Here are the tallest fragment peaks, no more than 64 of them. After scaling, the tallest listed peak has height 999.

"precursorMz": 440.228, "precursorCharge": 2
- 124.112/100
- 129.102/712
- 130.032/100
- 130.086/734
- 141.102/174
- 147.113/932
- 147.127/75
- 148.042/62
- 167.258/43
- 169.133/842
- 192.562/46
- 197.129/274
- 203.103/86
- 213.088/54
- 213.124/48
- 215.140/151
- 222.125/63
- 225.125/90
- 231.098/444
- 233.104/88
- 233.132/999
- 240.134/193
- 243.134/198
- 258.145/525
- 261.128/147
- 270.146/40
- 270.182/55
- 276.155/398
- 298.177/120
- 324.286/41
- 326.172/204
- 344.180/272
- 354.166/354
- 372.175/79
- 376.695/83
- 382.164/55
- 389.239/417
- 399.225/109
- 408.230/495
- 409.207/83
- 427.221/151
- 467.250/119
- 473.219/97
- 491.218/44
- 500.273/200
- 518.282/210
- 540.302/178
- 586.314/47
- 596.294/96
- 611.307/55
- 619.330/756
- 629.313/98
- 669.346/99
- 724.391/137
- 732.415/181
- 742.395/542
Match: IM(ox)TELEK [high, 95%]
Explained intensity: 72%
Neutral mass: 878.441 Da
Stretches of unproven order: I1-M2
Peak labels: 129.10 [y1-H2O]; 130.09 [y1-NH3]; 147.11 [y1]; 197.13 [b2-CH4SO]; 203.10 [internal TE-CO]; 213.09 [internal TE-H2O]; 215.14 [internal EL-CO]; 225.13 [internal EL-H2O]; 231.10 [internal TE]; 233.13 [a2]; 243.13 [internal EL]; 258.15 [y2-H2O]; 261.13 [b2]; 276.16 [y2]; 298.18 [b3-CH4SO]; 326.17 [internal TEL-H2O]; 344.18 [internal TEL]; 354.17 [internal ELE-H2O]; 372.18 [internal ELE]; 389.24 [y3]; 408.23 [prec-CH4SO²⁺]; 427.22 [b4-CH4SO]; 491.22 [b4]; 500.27 [y4-H2O]; 518.28 [y4]; 540.30 [b5-CH4SO]; 619.33 [y5]; 669.35 [b6-CH4SO]

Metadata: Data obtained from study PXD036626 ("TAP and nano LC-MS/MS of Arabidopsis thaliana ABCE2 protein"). The sample was prepared from Arabidopsis thaliana. Tandem affinity purification of GSRhino-TAP-tagged ABCE2 from Arabidopsis cell suspension cultures, followed by nano LC-MS/MS, to identify ABCE2 interacting proteins involved in translation. The sample: material: cell suspension culture; treatment: bait: GSRhino-TAP-tagged ABCE2; extract: tandem affinity purification. enzyme=trypsin. MS/MS acquired on Orbitrap Exploris 240.